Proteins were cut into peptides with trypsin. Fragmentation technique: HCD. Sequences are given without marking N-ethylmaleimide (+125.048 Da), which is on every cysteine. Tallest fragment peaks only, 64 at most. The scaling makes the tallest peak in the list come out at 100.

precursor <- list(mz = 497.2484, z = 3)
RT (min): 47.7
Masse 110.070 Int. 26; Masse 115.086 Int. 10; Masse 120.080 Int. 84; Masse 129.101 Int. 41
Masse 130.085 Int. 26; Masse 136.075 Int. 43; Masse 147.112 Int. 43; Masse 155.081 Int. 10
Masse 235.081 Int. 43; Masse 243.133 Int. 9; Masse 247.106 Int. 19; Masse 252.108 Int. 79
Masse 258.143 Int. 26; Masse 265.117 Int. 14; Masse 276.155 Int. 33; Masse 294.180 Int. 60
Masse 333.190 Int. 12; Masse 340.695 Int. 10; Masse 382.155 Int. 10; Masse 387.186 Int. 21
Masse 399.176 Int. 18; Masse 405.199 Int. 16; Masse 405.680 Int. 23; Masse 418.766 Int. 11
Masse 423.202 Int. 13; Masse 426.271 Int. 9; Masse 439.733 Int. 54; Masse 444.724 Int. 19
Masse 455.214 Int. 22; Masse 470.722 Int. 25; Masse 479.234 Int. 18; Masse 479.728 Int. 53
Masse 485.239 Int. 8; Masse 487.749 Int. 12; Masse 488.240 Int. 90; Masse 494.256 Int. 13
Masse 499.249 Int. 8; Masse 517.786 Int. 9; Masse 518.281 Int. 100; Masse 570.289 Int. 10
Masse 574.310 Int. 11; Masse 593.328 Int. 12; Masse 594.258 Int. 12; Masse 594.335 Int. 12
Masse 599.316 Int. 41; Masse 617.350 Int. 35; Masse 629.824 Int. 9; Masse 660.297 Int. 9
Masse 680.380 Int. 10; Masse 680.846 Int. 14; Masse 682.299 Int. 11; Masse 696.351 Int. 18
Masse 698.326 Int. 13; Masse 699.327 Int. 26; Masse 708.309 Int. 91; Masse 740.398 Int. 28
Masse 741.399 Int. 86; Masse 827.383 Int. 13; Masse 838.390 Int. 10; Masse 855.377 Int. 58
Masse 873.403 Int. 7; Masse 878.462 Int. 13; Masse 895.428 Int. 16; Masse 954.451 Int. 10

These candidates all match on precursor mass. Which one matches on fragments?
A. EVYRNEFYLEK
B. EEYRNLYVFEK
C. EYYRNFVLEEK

C
Matched b and y ions by option: 3 for A, 3 for B and 10 for C.

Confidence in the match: near certain, 99%
Assignments: 120.080 immonium F, 129.101 y1-H2O, 130.085 y1-NH3, 136.075 immonium Y, 147.112 y1, 243.133 int. LE, 258.143 y2-H2O, 265.117 a2, 276.155 y2, 387.186 y3-H2O, 405.199 y3, 439.733 y7^2, 517.786 y8^2, 518.281 y4, 594.258 b4-H2O, 599.316 y9^2, 617.350 y5, 680.846 y10^2, 708.309 b5-H2O, 855.377 b6-H2O, 878.462 y7, 954.451 b7-H2O